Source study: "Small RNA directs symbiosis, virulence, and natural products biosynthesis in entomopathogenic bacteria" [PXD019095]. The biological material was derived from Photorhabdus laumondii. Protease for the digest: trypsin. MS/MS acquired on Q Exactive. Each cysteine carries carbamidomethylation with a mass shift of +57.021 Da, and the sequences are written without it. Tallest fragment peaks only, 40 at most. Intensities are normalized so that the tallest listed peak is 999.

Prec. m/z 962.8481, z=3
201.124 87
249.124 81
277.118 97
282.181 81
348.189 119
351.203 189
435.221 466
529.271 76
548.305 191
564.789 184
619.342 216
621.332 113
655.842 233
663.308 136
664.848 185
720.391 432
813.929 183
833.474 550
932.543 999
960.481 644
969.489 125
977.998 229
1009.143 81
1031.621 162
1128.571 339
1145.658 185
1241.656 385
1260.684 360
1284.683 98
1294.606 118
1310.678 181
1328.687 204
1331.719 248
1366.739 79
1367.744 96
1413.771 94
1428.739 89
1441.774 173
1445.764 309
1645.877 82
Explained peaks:
y3 348.19
y4 435.22
y5 548.31
y6 619.34
y7 720.39
y8 833.47
y9 932.54
y10 1031.62
y11 1145.66
y12 1260.68
y13 1331.72
y14 1445.76
y16 1645.88
b2 277.12
b5 663.31
b8 960.48
b9++ 529.27
b10 1128.57
b10++ 564.79
b11 1241.66
b11++ 621.33
b12 1328.69
b12++ 664.85
b13 1441.77
b15++ 813.93
b18++ 978.00
y14-NH3 1428.74
b12-H2O 1310.68
b12-H2O++ 655.84
b18-NH3++ 969.49
a2 249.12
a13 1413.77
internal SL 201.12
internal LPA 282.18
Potential peptides:
* FETERPSLPALSLNADNVVITAISSNK - 0.99
Precursor error: +3.1 ppm
Explained intensity: 93%
Cleavages seen: 19 of 26
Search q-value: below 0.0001
Protein: DnaA initiator-associating protein DiaA (diaA, Q7N089)
Organism: Photorhabdus laumondii
Observed mass: 2885.522 Da
Stretches of unproven order: F1-E2, T3-R5, P6-L8, S25-K27